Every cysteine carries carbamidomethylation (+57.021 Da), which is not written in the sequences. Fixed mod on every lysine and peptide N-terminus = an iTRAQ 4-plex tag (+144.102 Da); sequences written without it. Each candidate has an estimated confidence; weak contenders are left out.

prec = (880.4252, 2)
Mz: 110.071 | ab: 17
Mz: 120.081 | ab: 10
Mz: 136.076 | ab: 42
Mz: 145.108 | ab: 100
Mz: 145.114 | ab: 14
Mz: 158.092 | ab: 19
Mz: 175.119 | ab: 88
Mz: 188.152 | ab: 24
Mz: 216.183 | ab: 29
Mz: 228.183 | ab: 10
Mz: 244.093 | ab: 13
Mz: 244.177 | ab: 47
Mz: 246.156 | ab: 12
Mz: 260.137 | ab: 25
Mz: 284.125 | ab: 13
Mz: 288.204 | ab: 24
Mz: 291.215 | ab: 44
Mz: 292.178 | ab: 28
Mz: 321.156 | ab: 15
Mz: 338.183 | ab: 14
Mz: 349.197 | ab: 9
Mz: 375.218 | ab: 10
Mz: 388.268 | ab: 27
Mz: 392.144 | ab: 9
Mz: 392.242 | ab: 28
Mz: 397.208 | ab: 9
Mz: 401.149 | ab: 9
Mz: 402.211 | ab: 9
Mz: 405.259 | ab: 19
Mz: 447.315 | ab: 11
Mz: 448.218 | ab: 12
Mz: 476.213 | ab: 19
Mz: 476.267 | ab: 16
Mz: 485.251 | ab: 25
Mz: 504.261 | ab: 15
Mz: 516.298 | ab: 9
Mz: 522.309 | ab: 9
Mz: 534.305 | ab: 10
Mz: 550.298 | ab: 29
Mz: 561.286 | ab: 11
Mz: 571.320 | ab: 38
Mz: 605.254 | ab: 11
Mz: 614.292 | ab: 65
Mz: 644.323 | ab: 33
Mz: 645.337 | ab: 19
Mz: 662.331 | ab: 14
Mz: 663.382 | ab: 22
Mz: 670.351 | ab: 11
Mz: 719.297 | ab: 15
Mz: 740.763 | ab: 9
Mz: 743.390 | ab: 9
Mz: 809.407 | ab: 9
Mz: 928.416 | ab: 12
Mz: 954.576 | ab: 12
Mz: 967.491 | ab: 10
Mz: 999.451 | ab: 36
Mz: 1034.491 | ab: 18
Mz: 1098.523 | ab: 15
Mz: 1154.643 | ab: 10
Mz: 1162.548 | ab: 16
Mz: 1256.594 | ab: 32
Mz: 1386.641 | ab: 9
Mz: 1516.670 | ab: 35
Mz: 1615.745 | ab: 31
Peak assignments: 120.081 [F immonium], 136.076 [Y immonium], 145.108 [tag ion], 158.092 [y1-17], 175.119 [y1], 216.183 [a1], 244.093 [int QD], 244.177 [b1], 321.156 [y2-17], 338.183 [y2], 375.218 [b2], 392.144 [int DEF], 476.267 [a3], 485.251 [y3], 504.261 [b3], 561.286 [b4], 614.292 [y4], 644.323 [b5-18], 662.331 [b5], 743.390 [b6-18], 928.416 [y7], 999.451 [y8], 1098.523 [y9], 1256.594 [y11], 1516.670 [y13]
Proposed sequence: VMEGTVAAQDEFYR
Confidence: confident, 99%
PTMs: only the fixed ones; Molecular formula: C74[13C]3H118N19[15N]O25S; Bond coverage: 11 of 13; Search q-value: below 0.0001; Protein: Tyrosine-protein kinase CSK (Csk, P41241); Organism: Mus musculus; Precursor neutral mass: 1758.836 Da

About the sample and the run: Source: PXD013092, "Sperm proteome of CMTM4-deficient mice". The sample was obtained from Mus musculus. Conditions of this sample: material: sperm; itraq mix: Cmtm4 knockout and wild type. The protease used was trypsin. Mass spectrometer used: Q Exactive.